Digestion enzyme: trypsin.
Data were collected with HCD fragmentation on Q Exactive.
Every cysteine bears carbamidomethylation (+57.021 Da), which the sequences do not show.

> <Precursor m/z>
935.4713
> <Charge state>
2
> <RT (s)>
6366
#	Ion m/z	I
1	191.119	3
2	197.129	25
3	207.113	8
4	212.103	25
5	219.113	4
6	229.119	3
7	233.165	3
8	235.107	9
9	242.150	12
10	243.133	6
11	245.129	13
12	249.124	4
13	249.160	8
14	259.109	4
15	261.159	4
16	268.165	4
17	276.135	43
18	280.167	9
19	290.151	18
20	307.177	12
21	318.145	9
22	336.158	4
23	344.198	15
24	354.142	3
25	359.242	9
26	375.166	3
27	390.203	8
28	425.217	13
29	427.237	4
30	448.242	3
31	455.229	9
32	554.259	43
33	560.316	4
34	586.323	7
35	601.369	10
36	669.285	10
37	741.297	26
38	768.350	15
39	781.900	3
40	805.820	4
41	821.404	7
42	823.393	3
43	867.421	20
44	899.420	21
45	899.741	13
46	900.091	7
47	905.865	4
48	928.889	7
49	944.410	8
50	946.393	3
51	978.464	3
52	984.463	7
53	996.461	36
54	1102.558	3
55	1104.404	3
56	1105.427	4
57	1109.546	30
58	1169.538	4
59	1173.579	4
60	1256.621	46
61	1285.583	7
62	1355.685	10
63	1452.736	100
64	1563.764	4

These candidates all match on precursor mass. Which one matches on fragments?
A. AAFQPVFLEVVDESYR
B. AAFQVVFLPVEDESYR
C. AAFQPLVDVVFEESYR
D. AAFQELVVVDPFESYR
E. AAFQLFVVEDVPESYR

Answer: A
Ion matches (b and y): 11 for A, 5 for B, 5 for C, 4 for D and 4 for E.

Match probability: 0.99
Explained peaks: int. AF-28 191.12, int. PV 197.13, int. AF 219.11, int. EV 229.12, int. FL-28 233.17, int. LE 243.13, int. FL 261.16, int. FQ 276.14, b3 290.15, int. PVF 344.20, int. FLE 390.20, y3 425.22, y4 554.26, int. PVFLE 586.32, y5 669.29, y6 768.35, y13-18(2+) 781.90, y7 867.42, y8-18 978.46, y8 996.46, y9 1109.55, y10 1256.62, y11 1355.69, y12 1452.74, y13-17 1563.76